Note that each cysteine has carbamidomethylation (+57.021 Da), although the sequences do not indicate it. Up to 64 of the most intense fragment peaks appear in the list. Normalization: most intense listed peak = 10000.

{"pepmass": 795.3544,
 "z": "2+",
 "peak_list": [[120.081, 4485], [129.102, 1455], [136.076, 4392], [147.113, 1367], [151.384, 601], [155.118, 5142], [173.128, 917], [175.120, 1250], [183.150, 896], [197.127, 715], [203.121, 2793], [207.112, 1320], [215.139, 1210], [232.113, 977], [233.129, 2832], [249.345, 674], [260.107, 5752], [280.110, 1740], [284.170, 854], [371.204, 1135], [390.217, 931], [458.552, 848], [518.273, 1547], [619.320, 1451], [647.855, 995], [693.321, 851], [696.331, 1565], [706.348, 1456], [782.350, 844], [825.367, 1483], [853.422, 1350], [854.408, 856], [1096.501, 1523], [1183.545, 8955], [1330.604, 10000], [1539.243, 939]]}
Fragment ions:
147.11  y1
284.17  y2
371.20  y3
518.27  y4
619.32  y5
706.35  y6
853.42  y7
1096.50  y9
1183.55  y10
1330.60  y11
260.11  b2
129.10  y1-H2O
232.11  a2
120.08  imm F
Ranked matches:
#1 VCFSNEFSTFSHK: confident
Elemental formula: C71H100N18O22S
Error: -2.4 ppm
Explained intensity: 56%
Cleavages seen: 10 of 12
Measured neutral mass: 1588.694 Da
Order not shown by the fragments: V1-C2, N5-E6

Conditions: Species listed for the study: Spodoptera frugiperda and Trichoplusia ni. Sample details: strain: High Five; material: cells; extract: tryptic peptides, high pH reversed-phase prefractionated; method: MaxQuant Andromeda peak list, HCD FTMS. Digestion was done with trypsin. Fragments with a clear isotope pattern were recalculated as singly charged ions.